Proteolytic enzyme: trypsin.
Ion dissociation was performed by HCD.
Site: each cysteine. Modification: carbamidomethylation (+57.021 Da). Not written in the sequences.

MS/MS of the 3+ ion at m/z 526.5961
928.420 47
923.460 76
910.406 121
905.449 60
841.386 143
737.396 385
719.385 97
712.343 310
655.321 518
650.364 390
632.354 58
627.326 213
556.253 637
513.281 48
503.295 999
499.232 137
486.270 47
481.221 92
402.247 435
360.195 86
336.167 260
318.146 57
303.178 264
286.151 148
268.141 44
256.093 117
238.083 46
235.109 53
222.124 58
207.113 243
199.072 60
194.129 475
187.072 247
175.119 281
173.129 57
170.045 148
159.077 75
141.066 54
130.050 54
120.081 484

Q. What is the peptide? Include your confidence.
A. (+42.01)-HNYGVVESFTVQR
Estimated confidence: near certain

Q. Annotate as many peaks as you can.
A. y1 at 175.119 | y2 at 303.178 | y3 at 402.247 | y4 at 503.295 | y5 at 650.364 | y6 at 737.396 | b6 at 712.343 | b7 at 841.386 | b8 at 928.420 | y2-NH3 at 286.151 | y4-NH3 at 486.270 | y5-H2O at 632.354 | y6-H2O at 719.385 | y6-H2O^2 at 360.195 | b8-H2O at 910.406 | int. SF-CO at 207.113 | int. SF at 235.109 | imm. F at 120.081